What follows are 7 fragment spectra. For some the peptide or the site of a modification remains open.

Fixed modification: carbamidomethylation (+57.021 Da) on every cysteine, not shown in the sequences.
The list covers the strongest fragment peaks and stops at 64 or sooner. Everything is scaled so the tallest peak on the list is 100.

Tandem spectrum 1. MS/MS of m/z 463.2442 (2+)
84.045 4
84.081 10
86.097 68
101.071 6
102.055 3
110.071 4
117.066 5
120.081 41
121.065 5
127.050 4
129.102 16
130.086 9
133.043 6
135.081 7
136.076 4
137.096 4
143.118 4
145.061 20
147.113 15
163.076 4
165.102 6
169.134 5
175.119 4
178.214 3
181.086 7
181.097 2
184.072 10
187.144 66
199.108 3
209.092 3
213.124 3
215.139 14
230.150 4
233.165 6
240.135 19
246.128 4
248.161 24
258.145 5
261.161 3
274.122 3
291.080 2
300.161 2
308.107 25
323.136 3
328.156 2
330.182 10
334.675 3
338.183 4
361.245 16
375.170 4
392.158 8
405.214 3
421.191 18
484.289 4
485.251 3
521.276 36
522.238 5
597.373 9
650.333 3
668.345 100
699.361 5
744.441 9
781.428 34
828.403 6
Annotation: 147.11: y1 +K; 521.28: y4 +IM[Oxidation]N; 668.35: y5 +F; 334.68: y5²⁺; 258.15: b2 +KE; 405.21: b3 +F; 129.10: y1-H2O; 130.09: y1-NH3; 240.14: b2-H2O; 230.15: a2; 233.17: internal FI-CO; 261.16: internal FI; 375.17: internal IM[Oxidation]N; 522.24: internal FIM[Oxidation]N; 84.05: imm(E-H2O); 84.08: imm(K-NH3); 86.10: imm(L/I); 102.06: imm(E); 120.08: imm(F)
Best match: KEFIM[Oxidation]NK
How sure: 98%
Chemical formula: C41H68N10O12S | Calculated mass: 924.4739 Da | Matched intensity: 47% | Measured neutral mass: 924.474 Da

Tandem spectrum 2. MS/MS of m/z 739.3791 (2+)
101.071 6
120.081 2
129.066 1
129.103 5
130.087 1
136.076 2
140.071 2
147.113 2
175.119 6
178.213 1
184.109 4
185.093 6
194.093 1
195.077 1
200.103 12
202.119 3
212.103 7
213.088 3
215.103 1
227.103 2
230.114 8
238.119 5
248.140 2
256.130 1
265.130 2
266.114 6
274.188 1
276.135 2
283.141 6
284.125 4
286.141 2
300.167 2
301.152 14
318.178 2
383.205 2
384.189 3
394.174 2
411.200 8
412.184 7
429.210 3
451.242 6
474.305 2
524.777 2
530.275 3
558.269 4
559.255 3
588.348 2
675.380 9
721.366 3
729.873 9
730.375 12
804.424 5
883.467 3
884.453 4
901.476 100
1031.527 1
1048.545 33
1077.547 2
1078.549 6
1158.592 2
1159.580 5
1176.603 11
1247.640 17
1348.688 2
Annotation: none made
Best match: no confident match
Measured neutral mass: 1476.744 Da

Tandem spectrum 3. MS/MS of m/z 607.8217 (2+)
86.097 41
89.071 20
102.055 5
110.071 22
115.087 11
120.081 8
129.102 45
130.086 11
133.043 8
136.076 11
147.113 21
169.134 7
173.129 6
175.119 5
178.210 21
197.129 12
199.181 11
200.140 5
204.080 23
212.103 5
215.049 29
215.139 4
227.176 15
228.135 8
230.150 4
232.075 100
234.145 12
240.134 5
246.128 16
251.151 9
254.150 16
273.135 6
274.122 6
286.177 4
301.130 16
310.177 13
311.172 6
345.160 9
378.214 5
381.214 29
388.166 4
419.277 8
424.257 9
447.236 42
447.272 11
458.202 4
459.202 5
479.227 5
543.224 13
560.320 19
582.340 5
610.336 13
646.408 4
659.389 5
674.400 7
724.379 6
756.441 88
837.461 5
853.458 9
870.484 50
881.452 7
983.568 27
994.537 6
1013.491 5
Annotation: 147.11: y1 +K; 310.18: y2 +Y; 447.24: y3 +H; 560.32: y4 +L; 659.39: y5 +V; 756.44: y6 +P; 870.48: y7 +N; 983.57: y8 +I; 232.08: b2 +AC; 345.16: b3 +I; 459.20: b4 +N; 129.10: y1-H2O; 130.09: y1-NH3; 853.46: y7-NH3; 204.08: a2; 169.13: internal PV-CO; 197.13: internal PV; 200.14: internal IN-CO; 212.10: internal NP; 228.14: internal IN; 246.13: internal CI-CO; 251.15: internal LH; 273.14: internal HY-CO; 274.12: internal CI; 301.13: internal HY; 311.17: internal NPV; 388.17: internal CIN; 424.26: internal INPV; 447.27: internal PVLH; 610.34: internal PVLHY; 86.10: imm(L/I); 110.07: imm(H); 133.04: imm(C(cam)); 136.08: imm(Y)
Best match: ACINPVLHYK
How sure: 99%
Chemical formula: C55H87N15O14S | Calculated mass: 1213.6278 Da | Matched intensity: 70% | Measured neutral mass: 1213.629 Da

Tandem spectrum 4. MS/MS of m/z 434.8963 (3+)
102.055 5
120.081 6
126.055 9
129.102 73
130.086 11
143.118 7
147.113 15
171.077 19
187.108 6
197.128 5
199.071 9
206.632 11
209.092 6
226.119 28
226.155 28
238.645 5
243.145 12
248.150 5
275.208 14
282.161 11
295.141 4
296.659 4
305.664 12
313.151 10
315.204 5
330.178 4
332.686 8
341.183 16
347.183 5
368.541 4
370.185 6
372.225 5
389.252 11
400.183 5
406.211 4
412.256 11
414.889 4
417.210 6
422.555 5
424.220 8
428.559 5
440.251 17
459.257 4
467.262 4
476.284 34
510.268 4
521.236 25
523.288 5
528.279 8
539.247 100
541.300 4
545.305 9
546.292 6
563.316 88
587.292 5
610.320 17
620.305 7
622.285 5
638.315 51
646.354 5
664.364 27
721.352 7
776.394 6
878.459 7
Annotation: 147.11: y1 +K; 275.21: y2 +K; 389.25: y3 +N; 476.28: y4 +S; 238.65: y4²⁺; 563.32: y5 +S; 282.16: y5²⁺; 664.36: y6 +T; 332.69: y6²⁺; 878.46: y8 +DV; 368.54: y10³⁺ +PK; 199.07: b2 +[Glu->pyro-Glu]-ES; 424.22: b4 +PK; 539.25: b5 +D; 638.32: b6 +V; 370.19: b7²⁺ +T; 129.10: y1-H2O; 130.09: y1-NH3; 372.23: y3-NH3; 459.26: y4-NH3; 545.31: y5-H2O; 546.29: y5-NH3; 646.35: y6-H2O; 406.21: b4-H2O; 521.24: b5-H2O; 620.31: b6-H2O; 721.35: b7-H2O; 171.08: a2; 610.32: a6; 428.56: precursor-H2O³⁺; 226.16: internal PK; 243.15: internal NK; 330.18: internal SNK; 341.18: internal PKD; 417.21: internal SSNK; 440.25: internal PKDV; 541.30: internal PKDVT; 102.06: imm(E)
Best match: [Glu->pyro-Glu]-ESPKDVTSSNKK as its M+1 isotope
How sure: 99%
Chemical formula: C54H92N16O21 | Calculated mass: 1300.6623 Da | Matched intensity: 79% | Measured neutral mass: 1301.667 Da (M+1 peak)

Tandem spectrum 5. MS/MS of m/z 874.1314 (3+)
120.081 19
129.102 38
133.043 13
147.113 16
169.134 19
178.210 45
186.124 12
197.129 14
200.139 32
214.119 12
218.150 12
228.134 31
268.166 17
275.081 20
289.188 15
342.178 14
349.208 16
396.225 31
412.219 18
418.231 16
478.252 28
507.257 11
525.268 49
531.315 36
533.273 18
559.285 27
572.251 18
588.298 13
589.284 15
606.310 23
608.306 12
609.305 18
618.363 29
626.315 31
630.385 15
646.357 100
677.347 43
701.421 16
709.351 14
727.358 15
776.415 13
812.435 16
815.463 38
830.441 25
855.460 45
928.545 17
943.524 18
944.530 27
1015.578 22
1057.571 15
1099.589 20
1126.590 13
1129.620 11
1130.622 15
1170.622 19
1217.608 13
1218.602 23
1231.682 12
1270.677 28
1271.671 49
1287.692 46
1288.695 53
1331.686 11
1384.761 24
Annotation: 147.11: y1 +K; 218.15: y2 +A; 289.19: y3 +A; 418.23: y4 +E; 531.32: y5 +L; 630.39: y6 +V; 701.42: y7 +A; 815.46: y8 +N; 928.55: y9 +I; 1015.58: y10 +S; 1129.62: y11 +N; 1287.69: y13 +GT; 533.27: b5; 646.36: b6 +I; 830.44: b8 +PS; 943.52: b9 +I; 1057.57: b10 +N; 1217.61: b11 +C; 609.31: b11²⁺; 129.10: y1-H2O; 200.14: y2-H2O; 1270.68: y13-NH3; 812.44: b8-H2O; 618.36: a6; 412.22: internal PSIN; 572.25: internal PSINC; 120.08: imm(F); 133.04: imm(C(cam)); 944.53: b9 M+1; 1130.62: y11 M+1; 1218.60: b11 M+1; 1271.67: y13-NH3 M+1; 1288.70: y13 M+1
Best match: KEGFAIPSINCIGTNSINAVLEAAK as its M+3 isotope
How sure: 98%
Chemical formula: C114H189N31O37S | Calculated mass: 2616.3581 Da | Matched intensity: 56% | Measured neutral mass: 2619.372 Da (M+3 peak)

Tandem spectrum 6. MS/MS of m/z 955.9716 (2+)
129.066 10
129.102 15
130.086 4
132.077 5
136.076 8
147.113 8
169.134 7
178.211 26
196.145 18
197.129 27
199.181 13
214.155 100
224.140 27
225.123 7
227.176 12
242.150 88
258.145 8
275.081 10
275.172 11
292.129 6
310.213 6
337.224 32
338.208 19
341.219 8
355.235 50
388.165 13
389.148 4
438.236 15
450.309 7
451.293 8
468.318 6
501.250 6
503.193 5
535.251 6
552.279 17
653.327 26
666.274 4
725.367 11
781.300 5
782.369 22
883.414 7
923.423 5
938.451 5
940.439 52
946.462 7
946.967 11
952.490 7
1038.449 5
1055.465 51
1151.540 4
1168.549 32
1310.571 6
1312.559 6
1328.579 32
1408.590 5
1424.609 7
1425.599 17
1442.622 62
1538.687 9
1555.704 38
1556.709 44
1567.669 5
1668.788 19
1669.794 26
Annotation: 147.11: y1 +K; 275.17: y2 +Q; 438.24: y3 +Y; 552.28: y4 +N; 653.33: y5 +T; 782.37: y6 +E; 883.41: y7 +T; 940.44: y8 +G; 1055.47: y9 +D; 1168.55: y10 +L; 1328.58: y11 +C; 1442.62: y12 +N; 1555.70: y13 +I; 1668.79: y14 +I; 242.15: b2 +QI; 355.24: b3 +I; 468.32: b4 +I; 129.10: y1-H2O; 130.09: y1-NH3; 258.15: y2-NH3; 535.25: y4-NH3; 1310.57: y11-H2O; 1424.61: y12-H2O; 1425.60: y12-NH3; 1538.69: y13-NH3; 224.14: b2-H2O; 225.12: b2-NH3; 337.22: b3-H2O; 338.21: b3-NH3; 450.31: b4-H2O; 451.29: b4-NH3; 725.37: b6-NH3; 952.49: b8-H2O; 214.16: a2; 946.46: precursor-H2O²⁺; 199.18: internal II-CO; 227.18: internal II; 275.08: internal NC; 292.13: internal YQ; 341.22: internal IIN; 388.17: internal INC; 389.15: internal CLD; 501.25: internal IINC; 503.19: internal NCLD; 136.08: imm(Y); 946.97: precursor-H2O²⁺ M+1; 1556.71: y13 M+1; 1669.79: y14 M+1
Best match: QIIINCLDGTETNYQK as its M+1 isotope
How sure: 99%
Chemical formula: C81H132N22O29S | Calculated mass: 1908.9251 Da | Matched intensity: 88% | Measured neutral mass: 1909.929 Da (M+1 peak)

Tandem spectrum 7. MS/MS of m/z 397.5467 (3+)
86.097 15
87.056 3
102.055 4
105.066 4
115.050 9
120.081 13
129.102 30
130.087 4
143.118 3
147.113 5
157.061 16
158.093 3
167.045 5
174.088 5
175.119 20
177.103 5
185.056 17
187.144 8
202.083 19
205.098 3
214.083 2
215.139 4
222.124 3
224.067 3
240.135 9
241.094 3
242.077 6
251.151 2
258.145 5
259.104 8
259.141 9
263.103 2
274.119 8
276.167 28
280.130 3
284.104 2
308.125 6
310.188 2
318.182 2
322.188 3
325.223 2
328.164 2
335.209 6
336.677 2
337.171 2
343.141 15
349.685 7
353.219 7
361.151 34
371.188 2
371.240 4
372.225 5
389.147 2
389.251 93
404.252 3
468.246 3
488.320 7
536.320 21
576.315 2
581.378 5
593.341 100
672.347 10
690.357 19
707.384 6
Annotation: 175.12: y1 +R; 276.17: y2 +T; 389.25: y3 +I; 129.10: b2²⁺ +KK; 372.23: b3 +N[Deamidated]; 158.09: y1-NH3; 259.14: y2-NH3; 371.24: y3-H2O; 86.10: imm(L/I); 102.06: imm(E)
Best match: KKN[Deamidated]EN[Deamidated]VSITR
How sure: 75%
Alternative assignments: KKNEN[Deamidated]VSITR as its M+1 isotope (prob. 5%)
Deamidation and a 13C precursor both add about 1 Da.
Measured neutral mass: 1189.618 Da

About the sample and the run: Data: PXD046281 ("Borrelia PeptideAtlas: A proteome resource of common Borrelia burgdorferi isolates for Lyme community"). The sample is from Borreliella burgdorferi. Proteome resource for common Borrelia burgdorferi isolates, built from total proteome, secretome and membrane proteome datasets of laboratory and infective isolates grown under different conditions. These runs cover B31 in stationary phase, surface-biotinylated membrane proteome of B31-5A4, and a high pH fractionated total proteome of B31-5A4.